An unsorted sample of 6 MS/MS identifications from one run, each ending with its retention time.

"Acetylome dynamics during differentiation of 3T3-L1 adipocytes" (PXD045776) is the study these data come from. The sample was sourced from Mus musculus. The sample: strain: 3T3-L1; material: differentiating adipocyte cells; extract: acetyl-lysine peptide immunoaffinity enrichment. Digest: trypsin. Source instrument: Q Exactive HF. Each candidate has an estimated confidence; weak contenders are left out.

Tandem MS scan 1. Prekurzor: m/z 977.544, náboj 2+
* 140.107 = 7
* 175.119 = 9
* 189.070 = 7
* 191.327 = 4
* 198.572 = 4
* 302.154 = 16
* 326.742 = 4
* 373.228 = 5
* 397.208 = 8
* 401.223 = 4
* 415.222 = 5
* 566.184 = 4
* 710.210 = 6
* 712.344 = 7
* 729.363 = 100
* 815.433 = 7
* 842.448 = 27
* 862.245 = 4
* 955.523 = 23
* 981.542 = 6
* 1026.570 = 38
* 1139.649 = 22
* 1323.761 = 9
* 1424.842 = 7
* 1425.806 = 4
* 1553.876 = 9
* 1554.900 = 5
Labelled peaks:
ion	m/z
y1 +R	175.12
y8	729.36
y9 +I	842.45
y10 +I	955.52
y11 +A	1026.57
y12 +L	1139.65
y13 +K(+56.03)	1323.76
y14 +T	1424.84
y15 +E	1553.88
b2 +MG	189.07
b3 +L	302.15
b4 +V	401.22
b7 +ETK(+56.03)	815.43
y8-NH3	712.34
b9-H2O	981.54
a4	373.23
ETK(+56.03)-H2O internal	397.21
ETK(+56.03) internal	415.22
Proposed sequence: MGLVETK(+56.03)LAIIPGGGGTQR (0.90)
Recorded at 97.0 min

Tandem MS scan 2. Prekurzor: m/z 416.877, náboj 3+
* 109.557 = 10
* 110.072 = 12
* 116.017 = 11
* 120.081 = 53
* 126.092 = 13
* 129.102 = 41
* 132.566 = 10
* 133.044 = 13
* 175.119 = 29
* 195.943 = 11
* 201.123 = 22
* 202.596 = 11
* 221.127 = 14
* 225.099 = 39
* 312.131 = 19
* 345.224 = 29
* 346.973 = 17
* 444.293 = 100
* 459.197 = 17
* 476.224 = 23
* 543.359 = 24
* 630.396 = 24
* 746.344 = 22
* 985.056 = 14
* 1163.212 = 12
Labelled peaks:
ion	m/z
y1 +R	175.12
y2 +K(+42.01)	345.22
y3 +V	444.29
y4 +V	543.36
y5 +S	630.40
b2 +SH	225.10
b3 +S	312.13
b4 +F	459.20
immonium H	110.07
immonium F	120.08
immonium K(ac)-NH3	126.09
immonium C(cam)	133.04
Proposed sequence: SHSFC(+57.02)SVVK(+42.01)R (0.99)
Recorded at 34.5 min

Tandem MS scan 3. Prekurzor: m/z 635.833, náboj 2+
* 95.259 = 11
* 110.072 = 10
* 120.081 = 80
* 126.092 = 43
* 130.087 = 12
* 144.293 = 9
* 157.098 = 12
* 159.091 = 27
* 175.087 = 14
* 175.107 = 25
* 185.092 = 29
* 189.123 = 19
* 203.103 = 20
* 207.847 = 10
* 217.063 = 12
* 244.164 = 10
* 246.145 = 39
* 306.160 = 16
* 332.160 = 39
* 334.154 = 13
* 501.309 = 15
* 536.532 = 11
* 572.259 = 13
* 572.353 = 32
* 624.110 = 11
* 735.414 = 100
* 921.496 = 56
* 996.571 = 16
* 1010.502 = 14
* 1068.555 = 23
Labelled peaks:
ion	m/z
y2 +PK	244.16
y4 +TR	501.31
y5 +A	572.35
y6 +Y	735.41
y7 +W	921.50
y8 +F	1068.56
b2 +TT	203.10
y1-NH3	130.09
b2-H2O	185.09
b3-H2O	332.16
a2	175.11
FW-CO internal	306.16
FW internal	334.15
immonium F	120.08
immonium W	159.09
Proposed sequence: TTFWYATRPK (0.99)
Recorded at 44.8 min

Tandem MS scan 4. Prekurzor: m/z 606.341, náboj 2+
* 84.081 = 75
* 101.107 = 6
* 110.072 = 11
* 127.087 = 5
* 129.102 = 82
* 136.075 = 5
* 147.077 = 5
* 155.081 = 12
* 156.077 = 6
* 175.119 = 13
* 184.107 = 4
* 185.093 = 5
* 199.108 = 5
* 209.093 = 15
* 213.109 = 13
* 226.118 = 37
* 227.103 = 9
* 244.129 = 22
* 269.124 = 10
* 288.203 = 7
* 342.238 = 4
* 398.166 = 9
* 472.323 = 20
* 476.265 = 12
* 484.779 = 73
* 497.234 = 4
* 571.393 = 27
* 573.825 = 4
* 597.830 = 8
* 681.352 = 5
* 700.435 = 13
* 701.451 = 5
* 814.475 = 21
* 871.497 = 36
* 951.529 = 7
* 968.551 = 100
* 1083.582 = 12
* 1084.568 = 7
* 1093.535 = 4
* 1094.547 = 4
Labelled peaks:
ion	m/z
y1 +R	175.12
y2 +L	288.20
y3 +K(+56.03)	472.32
y4 +V	571.39
y5 +E	700.44
y6 +N	814.48
y7 +G	871.50
y8 +P	968.55
y8 2+	484.78
y9 +D	1083.58
b2 +KD	244.13
y8-NH3	951.53
y8-NH3 2+	476.27
b2-H2O	226.12
b2-NH3	227.10
a1	101.11
parent-NH3 2+	597.83
PG-CO internal	127.09
PG internal	155.08
PGN internal	269.12
PGNE internal	398.17
PGNEV internal	497.23
PGNEVK(+56.03) internal	681.35
immonium K-NH3	84.08
Proposed sequence: KDPGNEVK(+56.03)LR (0.90)
Recorded at 24.0 min

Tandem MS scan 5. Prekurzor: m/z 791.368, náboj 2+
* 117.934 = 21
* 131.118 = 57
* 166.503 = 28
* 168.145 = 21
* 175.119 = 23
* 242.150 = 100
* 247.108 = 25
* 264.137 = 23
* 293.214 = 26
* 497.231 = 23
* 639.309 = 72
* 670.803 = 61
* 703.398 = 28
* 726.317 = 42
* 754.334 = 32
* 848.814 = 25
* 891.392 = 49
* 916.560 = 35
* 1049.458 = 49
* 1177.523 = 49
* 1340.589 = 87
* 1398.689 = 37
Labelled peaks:
ion	m/z
y1 +R	175.12
y4 +WMF	639.31
y5 +D	754.33
y6 +H	891.39
y8 +SA	1049.46
y10 +GA	1177.52
y11 +Y	1340.59
y11 2+	670.80
b2 +IQ	242.15
y12-NH3 2+	726.32
Proposed sequence: IQYGASAHDWMFR (0.99)
Recorded at 60.4 min

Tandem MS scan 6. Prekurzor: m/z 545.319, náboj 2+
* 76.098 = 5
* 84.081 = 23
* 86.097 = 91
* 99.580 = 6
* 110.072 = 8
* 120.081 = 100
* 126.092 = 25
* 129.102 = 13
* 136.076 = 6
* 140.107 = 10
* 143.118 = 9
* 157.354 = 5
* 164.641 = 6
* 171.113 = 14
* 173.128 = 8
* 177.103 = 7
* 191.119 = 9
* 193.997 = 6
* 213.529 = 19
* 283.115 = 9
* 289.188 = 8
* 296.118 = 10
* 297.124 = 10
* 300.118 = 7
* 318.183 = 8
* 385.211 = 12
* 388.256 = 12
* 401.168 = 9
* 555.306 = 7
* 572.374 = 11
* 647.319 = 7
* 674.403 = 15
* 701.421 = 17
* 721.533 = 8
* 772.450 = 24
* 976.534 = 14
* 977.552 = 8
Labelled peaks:
ion	m/z
y3 +AAK	289.19
y4 +V	388.26
y5 +K(+56.03)	572.37
y6 +E	701.42
y7 +A	772.45
y9 +GF	976.53
b2 +IG	171.11
b3 +F	318.18
y1-H2O	129.10
a2	143.12
AEK(+56.03) internal	385.21
immonium K-NH3	84.08
immonium L/I	86.10
immonium F	120.08
Proposed sequence: IGFAEK(+56.03)VAAK (0.90)
Recorded at 55.0 min